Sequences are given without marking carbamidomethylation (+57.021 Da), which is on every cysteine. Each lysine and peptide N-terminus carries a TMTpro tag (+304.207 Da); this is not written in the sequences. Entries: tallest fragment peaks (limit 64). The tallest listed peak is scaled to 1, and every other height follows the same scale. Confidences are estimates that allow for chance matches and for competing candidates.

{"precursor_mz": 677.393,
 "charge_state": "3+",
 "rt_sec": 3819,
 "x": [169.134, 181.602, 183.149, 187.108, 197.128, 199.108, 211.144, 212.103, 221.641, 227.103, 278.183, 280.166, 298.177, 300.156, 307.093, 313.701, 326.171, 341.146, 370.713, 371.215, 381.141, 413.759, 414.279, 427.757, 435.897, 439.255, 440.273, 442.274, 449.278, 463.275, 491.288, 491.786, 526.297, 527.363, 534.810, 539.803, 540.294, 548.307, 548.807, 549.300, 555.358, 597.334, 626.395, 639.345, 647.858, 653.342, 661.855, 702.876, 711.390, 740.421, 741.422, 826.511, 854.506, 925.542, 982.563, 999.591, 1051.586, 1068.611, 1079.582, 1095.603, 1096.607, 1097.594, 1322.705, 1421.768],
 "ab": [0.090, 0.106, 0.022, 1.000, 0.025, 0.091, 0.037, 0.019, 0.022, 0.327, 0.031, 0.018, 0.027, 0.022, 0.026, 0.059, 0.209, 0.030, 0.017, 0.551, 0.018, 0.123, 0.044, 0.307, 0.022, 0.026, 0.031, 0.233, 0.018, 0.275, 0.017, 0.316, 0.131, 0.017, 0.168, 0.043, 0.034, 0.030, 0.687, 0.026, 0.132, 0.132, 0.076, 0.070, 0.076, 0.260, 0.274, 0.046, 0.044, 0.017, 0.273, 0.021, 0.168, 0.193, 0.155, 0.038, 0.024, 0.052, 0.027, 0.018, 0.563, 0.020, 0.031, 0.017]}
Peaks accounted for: 187.108 is y2, 442.274 is b1, 221.641 is b1(2+), 555.358 is b2, 278.183 is b2(2+), 626.395 is b3, 313.701 is b3(2+), 741.422 is b4, 371.215 is b4(2+), 854.506 is b5, 427.757 is b5(2+), 925.542 is b6, 463.275 is b6(2+), 982.563 is b7, 491.786 is b7(2+), 1096.607 is b8, 548.807 is b8(2+), 597.334 is b9(2+), 1322.705 is b10, 661.855 is b10(2+), 1421.768 is b11, 711.390 is b11(2+), 1079.582 is b8-NH3, 539.803 is b8-H2O(2+), 540.294 is b8-NH3(2+), 653.342 is b10-NH3(2+), 702.876 is b11-NH3(2+), 414.279 is a1, 527.363 is a2, 826.511 is a5, 1068.611 is a8, 169.134 is PV-CO internal, 183.149 is LP-CO internal, 197.128 is PV internal, 199.108 is PE-CO internal, 211.144 is LP internal, 212.103 is NP internal, 227.103 is PE internal, 300.156 is IAD internal, 326.171 is PEV internal, 341.146 is NPE internal, 439.255 is PEVI internal
Ranking:
#1 HIADLAGNPEVILPVPA 99%
Monoisotopic mass: 2029.1533 Da
Bonds covered: 12 of 16
Order not shown by the fragments: I12-V15, P16-A17

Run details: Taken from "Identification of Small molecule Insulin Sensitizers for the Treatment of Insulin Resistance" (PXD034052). Sample organism: Mus musculus. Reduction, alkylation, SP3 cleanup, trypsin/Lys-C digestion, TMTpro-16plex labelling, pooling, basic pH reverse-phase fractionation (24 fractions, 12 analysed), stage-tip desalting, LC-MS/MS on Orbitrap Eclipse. The sample: multiplex: pooled TMTpro-16plex channels of mixed experimental conditions. Proteins were subjected to digestion with trypsin. Measured on Orbitrap Eclipse (HCD).